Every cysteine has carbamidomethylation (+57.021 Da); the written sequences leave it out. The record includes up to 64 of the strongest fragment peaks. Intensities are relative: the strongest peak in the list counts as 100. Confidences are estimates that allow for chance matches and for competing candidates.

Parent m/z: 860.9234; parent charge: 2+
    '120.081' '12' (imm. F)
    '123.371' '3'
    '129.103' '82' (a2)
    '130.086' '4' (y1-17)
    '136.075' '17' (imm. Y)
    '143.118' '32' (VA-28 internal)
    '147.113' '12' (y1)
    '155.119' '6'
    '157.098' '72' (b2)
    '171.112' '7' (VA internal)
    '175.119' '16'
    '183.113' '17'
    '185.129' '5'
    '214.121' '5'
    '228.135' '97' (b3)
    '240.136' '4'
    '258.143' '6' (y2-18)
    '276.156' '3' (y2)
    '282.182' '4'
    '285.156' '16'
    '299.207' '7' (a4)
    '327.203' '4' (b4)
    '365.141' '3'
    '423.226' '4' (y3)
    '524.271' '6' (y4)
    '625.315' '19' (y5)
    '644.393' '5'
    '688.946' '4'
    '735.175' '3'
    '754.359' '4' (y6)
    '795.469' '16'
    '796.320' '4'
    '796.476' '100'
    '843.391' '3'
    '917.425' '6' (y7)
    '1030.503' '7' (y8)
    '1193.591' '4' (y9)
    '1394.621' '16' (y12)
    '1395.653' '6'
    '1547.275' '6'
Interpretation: GVAVGSGYLYETTFEK 99%
Theoretical neutral mass: 1719.8356 Da | Error: -1.9 ppm | Bonds covered: 12 of 15 | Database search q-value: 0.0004 | From protein: Ketol-acid reductoisomerase, mitochondrial (SMACR_03111, A0A8S8ZUD5) | Species: Sordaria macrospora | Order taken from the database: G1-V2, G5-G7

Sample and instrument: Biological source: Sordaria macrospora. Recorded for this sample: material: mycelium, biotin affinity-enriched proteins; medium: Biomalt maize medium. Cleavage enzyme: trypsin. What were the spectra measured on? Q Exactive HF. Fragments with a clear isotope pattern were recalculated as singly charged ions.